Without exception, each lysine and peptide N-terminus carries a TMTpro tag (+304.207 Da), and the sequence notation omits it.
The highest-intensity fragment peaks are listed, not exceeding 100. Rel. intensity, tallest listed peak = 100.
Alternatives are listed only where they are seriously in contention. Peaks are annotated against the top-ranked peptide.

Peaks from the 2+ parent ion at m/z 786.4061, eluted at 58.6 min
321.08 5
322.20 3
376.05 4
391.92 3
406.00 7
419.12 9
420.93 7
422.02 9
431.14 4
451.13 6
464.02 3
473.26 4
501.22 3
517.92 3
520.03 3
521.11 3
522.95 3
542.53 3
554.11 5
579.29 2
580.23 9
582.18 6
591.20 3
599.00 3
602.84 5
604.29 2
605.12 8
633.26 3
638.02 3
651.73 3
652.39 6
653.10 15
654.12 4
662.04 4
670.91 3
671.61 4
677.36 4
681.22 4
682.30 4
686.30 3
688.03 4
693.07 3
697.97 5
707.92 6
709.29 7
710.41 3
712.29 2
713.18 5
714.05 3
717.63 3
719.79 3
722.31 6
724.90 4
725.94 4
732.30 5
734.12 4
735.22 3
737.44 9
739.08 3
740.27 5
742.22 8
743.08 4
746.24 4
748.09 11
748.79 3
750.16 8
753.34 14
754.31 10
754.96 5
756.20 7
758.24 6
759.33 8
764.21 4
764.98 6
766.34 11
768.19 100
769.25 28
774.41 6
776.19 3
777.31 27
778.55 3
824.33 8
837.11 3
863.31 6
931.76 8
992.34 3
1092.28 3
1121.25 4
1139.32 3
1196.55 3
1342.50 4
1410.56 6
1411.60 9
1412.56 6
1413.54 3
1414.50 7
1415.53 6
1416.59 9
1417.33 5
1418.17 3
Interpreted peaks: 376.05 b1 | 451.13 y1 | 580.23 y2 | 633.26 b4 | 709.29 y3 | 710.41 y3 isotope | 748.09 b5 | 777.31 precursor-H2O++ | 824.33 y4 | 863.31 b6 | 992.34 b7 | 1196.55 y8
Peptide call: AGAEDDEEK, 90%
Chemical formula: C53[13C]14H108N12[15N]4O26; Matched intensity: 14%; Source protein: Zinc finger CCCH domain-containing protein 18 (ZC3H18, Q86VM9)

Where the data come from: The biological material was derived from Homo sapiens. Experimental condition: strain: THP-1; material: cells, anti-FLAG immunoprecipitate; treatment: anti-FLAG pull-down; mixed bait: parental, FLAG-KANSL2, FLAG-KANSL3, FLAG-KAT8. Protease: trypsin. The mass spectrometer used was Orbitrap Fusion Lumos, with CID as the fragmentation method. MS2 resolution: low (0.5 m/z tolerance).